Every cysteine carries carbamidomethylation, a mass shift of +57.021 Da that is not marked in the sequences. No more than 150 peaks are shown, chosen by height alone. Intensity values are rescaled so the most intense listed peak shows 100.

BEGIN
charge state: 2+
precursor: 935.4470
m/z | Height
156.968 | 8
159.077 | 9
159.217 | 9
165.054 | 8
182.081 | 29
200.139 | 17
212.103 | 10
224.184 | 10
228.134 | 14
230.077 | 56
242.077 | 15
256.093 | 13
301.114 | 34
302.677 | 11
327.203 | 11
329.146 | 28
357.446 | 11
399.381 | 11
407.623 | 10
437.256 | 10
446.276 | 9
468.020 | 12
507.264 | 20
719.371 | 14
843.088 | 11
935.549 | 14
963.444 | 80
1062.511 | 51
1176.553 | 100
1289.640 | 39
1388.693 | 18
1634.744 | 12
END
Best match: KIGFDSAEDVNLVNDAY
Estimated confidence: confident
Mods: none
Chemical formula: C82H124N20O30
Bonds covered: 8 of 16
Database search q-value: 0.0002
Organism: Caenorhabditis elegans
Precursor neutral mass: 1868.879 Da
Cleavage: one end was not made by the enzyme
Residues the ladder does not order: K1-F4, D5-A7, E8-D9, N14-A16
Explained peaks:
* 159.077 = int(SA)
* 182.081 = y1
* 200.139 = int(NL-CO)
* 228.134 = int(NL)
* 230.077 = int(ND)
* 301.114 = int(NDA)
* 327.203 = int(VNL)
* 329.146 = int(DVN)
* 446.276 = b4
* 719.371 = b7
* 963.444 = b9
* 1062.511 = b10
* 1176.553 = b11
* 1289.640 = b12
* 1388.693 = b13

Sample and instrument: Source organism: Caenorhabditis elegans. Sample details: strain: syp-4::ha(ie29); gfp::cosa-1(meIs8); genotype: HA-tagged SYP-4, GFP-tagged COSA-1; material: meiotic nuclei from germline; time: young adult (48 hours after L1); medium: peptone-enriched nematode growth medium with E. coli OP50; treatment: bait: anti-HA antibody (SYP-4::HA); extract: anti-HA immunoprecipitation, in-gel digestion. Enzymatic digestion was performed using chymotrypsin.